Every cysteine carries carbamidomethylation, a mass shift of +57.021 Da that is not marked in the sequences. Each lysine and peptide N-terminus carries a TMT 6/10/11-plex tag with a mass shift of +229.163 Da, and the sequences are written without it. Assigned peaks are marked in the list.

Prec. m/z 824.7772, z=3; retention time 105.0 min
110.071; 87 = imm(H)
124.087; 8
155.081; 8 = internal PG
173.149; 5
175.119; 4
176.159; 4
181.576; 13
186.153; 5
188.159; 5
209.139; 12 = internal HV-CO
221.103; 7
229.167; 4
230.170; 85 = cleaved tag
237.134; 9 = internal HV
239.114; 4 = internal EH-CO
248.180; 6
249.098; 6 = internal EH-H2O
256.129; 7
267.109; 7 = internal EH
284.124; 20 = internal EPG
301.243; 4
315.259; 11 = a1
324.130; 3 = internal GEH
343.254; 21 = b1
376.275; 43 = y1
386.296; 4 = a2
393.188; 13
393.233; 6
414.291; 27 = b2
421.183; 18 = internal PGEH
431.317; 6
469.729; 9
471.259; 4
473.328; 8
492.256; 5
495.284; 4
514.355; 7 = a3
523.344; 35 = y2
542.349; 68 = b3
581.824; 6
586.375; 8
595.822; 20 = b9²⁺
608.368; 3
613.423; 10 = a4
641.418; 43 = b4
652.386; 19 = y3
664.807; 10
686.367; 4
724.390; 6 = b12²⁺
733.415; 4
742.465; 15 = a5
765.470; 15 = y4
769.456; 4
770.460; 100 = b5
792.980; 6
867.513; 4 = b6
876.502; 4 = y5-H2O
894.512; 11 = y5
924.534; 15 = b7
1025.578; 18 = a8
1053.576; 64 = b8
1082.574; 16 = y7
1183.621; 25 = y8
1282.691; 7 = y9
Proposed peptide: LAQVEPGEHVTGMELEFK
Match confidence: almost certain, 99%
Modified residues: only the fixed ones
Mass error: -1.5 ppm
Intensity explained: 83%
Bond coverage: 17 of 17
From protein: Receptor-type tyrosine-protein phosphatase S (Ptprs, B0V2N1)
Protein's organism: Mus musculus
Neutral mass: 2471.310 Da

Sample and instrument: The specimen is from Mus musculus. Sample conditions: strain: C57BL/6J background; material: hippocampus; time: postnatal day 20; extract: total proteome (phospho-enrichment flow-through), high-pH reversed-phase fraction; tmt mix: 5 control and 5 Ndr1/2 double knockout hippocampi; fraction: high-pH fraction 4. The enzyme used for digestion was trypsin. The measurements used Orbitrap Eclipse as the mass spectrometer and HCD for fragmentation.